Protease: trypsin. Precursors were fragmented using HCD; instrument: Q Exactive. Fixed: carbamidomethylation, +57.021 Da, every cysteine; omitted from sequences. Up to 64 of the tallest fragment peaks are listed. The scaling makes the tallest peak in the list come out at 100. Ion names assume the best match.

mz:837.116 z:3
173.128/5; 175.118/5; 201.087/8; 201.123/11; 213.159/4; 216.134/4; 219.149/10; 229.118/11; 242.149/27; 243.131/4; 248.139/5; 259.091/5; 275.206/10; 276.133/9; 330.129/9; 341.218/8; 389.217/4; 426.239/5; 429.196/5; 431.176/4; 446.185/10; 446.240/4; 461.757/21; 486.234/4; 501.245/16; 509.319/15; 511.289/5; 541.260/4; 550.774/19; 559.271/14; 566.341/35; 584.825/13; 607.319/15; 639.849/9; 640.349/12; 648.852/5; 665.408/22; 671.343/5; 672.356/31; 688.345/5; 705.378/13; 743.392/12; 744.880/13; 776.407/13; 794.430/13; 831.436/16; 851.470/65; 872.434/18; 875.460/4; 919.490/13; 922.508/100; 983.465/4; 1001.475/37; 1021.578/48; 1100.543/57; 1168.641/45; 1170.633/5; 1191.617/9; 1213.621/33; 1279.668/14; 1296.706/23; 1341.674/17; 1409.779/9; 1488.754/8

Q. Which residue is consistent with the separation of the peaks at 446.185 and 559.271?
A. Observed 113.086, residue mass 113.084, matched to leucine or isoleucine (L/I).

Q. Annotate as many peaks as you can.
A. 275.206 y2 +KK; 509.319 y4 +PH; 566.341 y5 +G; 665.408 y6 +V; 851.470 y8 +GE; 426.239 y8++; 922.508 y9 +A; 461.757 y9++; 1021.578 y10 +V; 511.289 y10++; 1168.641 y11 +F; 584.825 y11++; 1296.706 y12 +Q; 648.852 y12++; 1409.779 y13 +I; 919.490 y17++; 216.134 b2 +KS; 446.185 b4 +DD; 559.271 b5 +L; 672.356 b6 +I; 743.392 b7 +A; 872.434 b8 +E; 1001.475 b9 +E; 501.245 b9++; 1100.543 b10 +V; 550.774 b10++; 1213.621 b11 +I; 607.319 b11++; 1341.674 b12 +Q; 671.343 b12++; 1488.754 b13 +F; 744.880 b13++; 389.217 y7-NH3++; 1279.668 y12-NH3; 639.849 y12-H2O++; 640.349 y12-NH3++; 875.460 y16-NH3++; 541.260 b5-H2O; 983.465 b9-H2O; 831.436 precursor-NH3+++; 201.087 int. AE; 201.123 int. DL-CO; 213.159 int. VI; 229.118 int. DL; 242.149 int. IQ; 248.139 int. QF-CO; 259.091 int. EE; 276.133 int. QF; 330.129 int. AEE; 341.218 int. VIQ; 429.196 int. AEEV; 431.176 int. SDDL; 446.240 int. QFVA

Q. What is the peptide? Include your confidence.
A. KSDDLIAEEVIQFVAGEVGPHKK
Match probability: 0.99
Alternatives: none

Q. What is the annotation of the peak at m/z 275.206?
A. m/z 275.206 corresponds to y2, i.e. the last 2 residues (KK), charge 1+.

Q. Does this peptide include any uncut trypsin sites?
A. Missed cleavage count: 2; located after K1 and K22.